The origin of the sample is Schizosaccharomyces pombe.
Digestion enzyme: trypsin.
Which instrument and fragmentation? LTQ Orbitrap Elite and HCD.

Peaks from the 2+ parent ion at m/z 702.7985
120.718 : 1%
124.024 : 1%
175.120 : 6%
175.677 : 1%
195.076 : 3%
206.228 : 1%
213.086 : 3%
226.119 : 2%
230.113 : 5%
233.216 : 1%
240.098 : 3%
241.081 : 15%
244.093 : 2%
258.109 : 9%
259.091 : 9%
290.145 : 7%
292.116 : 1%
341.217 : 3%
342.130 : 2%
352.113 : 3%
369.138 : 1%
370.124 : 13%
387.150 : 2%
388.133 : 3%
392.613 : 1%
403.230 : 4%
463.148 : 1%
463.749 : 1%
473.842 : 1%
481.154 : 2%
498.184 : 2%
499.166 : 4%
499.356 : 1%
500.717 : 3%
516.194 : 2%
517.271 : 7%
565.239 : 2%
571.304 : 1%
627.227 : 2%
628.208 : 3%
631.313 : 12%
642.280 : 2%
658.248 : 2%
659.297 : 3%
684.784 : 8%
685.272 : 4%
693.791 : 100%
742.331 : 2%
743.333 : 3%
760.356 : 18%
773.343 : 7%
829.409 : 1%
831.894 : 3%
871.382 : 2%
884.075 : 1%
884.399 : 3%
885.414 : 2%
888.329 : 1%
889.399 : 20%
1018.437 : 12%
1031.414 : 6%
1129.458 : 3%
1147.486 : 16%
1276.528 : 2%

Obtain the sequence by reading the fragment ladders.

A precursor at m/z 702.7985 with charge 2+ means a neutral mass of 1403.582 Da.

Reading the y ions from the C-terminus, with water plus a proton (19.018) as the start:
y1 175.120: +156.102 = R
y2 290.145: +115.025 = D
y3 403.230: +113.085 = L/I
y4 517.271: +114.041 = N
y5 631.313: +114.042 = N
y6 760.356: +129.043 = E
y7 889.399: +129.043 = E
y8 1018.437: +129.038 = E
y9 1147.486: +129.049 = E
y10 1276.528: +129.042 = E
How far from the last y ion to MH+? 128.06 = Q

Starting from a proton (1.007), the b series reads from the N-terminus:
b2 258.109: +257.102 = a gap that could be A + W, or C(+57.02) + P, or E + Q
b3 387.150: +129.041 = E
b4 516.194: +129.044 = E
b(n) 888.329: +372.135 = a gap (residues unknown)

The matching peptide is QEEEEENNLDR; 1403.580 Da is its calculated mass. Note that the steps do not separate L from I.

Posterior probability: 0.99
Peak labels: 175.120 = y1; 290.145 = y2; 403.230 = y3; 517.271 = y4; 631.313 = y5; 760.356 = y6; 889.399 = y7; 1018.437 = y8; 1147.486 = y9; 1276.528 = y10; 258.109 = b2; 387.150 = b3; 516.194 = b4; 888.329 = b7; 743.333 = y6-NH3; 871.382 = y7-H2O; 500.717 = y8-H2O²⁺; 565.239 = y9-H2O²⁺; 240.098 = b2-H2O; 241.081 = b2-NH3; 369.138 = b3-H2O; 370.124 = b3-NH3; 498.184 = b4-H2O; 499.166 = b4-NH3; 627.227 = b5-H2O; 628.208 = b5-NH3; 230.113 = a2; 693.791 = prec-H2O²⁺; 244.093 = int EN; 259.091 = int EE; 388.133 = int EEE